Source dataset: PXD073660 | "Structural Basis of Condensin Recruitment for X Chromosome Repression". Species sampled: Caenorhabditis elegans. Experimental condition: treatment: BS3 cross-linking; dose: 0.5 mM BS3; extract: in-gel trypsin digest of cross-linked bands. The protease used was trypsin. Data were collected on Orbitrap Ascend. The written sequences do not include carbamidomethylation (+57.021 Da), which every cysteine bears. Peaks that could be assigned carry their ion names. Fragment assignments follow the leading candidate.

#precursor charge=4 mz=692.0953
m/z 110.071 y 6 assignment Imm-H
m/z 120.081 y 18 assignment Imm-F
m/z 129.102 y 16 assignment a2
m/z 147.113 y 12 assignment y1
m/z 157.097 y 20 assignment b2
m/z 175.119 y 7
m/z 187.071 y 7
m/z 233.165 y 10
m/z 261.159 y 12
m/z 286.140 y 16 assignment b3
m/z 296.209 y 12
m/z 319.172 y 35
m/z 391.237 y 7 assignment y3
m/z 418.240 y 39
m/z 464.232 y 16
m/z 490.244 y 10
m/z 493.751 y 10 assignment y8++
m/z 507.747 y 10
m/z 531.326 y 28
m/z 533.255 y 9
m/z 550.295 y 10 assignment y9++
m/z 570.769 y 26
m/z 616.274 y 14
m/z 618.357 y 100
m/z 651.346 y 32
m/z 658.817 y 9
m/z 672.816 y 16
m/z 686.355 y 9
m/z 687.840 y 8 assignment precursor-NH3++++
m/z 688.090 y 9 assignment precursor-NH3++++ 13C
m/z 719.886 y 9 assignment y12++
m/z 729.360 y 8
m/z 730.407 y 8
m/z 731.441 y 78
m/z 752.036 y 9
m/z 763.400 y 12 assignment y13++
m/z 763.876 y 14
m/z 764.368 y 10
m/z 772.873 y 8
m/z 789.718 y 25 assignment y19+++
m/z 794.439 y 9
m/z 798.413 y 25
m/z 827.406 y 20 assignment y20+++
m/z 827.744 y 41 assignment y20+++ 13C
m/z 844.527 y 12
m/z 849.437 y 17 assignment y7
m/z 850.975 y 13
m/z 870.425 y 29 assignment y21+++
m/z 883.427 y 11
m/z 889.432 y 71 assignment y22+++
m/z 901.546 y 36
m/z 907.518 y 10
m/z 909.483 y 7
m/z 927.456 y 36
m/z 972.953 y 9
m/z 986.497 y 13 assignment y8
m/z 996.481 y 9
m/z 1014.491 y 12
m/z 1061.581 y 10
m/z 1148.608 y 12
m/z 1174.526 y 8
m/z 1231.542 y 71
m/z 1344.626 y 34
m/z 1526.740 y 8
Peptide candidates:
  VGELNCFEYKSPLEIHTIEDMIK | 99%
Chemical formula: C123H193N29O39S2
Explained intensity: 30%
Measured neutral mass: 2764.352 Da